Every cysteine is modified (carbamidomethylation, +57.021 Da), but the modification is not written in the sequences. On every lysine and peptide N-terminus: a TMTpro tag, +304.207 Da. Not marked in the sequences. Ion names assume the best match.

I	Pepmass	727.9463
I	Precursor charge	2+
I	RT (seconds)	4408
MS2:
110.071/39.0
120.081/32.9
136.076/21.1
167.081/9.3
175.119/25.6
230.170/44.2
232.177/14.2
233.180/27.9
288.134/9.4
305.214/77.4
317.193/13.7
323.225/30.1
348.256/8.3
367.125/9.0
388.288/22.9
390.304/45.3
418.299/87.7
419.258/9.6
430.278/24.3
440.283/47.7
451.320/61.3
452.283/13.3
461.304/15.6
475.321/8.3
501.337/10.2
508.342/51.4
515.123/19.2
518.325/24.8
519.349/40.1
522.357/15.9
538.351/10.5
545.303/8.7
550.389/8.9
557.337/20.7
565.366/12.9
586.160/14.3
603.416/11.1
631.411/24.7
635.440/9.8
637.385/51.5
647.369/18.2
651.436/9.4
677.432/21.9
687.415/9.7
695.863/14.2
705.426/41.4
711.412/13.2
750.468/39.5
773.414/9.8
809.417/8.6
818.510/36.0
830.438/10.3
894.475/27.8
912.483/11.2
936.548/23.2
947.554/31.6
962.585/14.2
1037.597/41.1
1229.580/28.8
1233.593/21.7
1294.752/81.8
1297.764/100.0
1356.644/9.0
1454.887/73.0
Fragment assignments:
451.320: y1 +K
508.342: y2 +G
637.385: y3 +E
750.468: y4 +I
936.548: y5 +W
1037.597: y6 +T
418.299: b1 +I
519.349: b2 +T
705.426: b3 +W
818.510: b4 +I
947.554: b5 +E
501.337: b2-H2O
687.415: b3-H2O
390.304: a1
677.432: a3
1454.887: prec
305.214: whole tag
Matches:
- ITWIEGK [99%]
Mods: only the fixed ones
Calculated monoisotopic mass: 1453.8790 Da
Precursor mass error: -0.7 ppm
From protein: Egl nine homolog 1 (Egln1, P59722)
Order not fixed by the main ion series: none

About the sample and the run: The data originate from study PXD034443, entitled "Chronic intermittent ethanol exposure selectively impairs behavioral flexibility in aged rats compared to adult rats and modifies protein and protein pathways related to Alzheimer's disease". The sample comes from Rattus norvegicus. Recorded for this sample: material: hippocampus; time: aged (70 weeks old at start); tmt mix: ethanol gavage and water gavage rats; fraction: 14. Proteins were proteolysed with trypsin. Analysis was carried out on Q Exactive HF.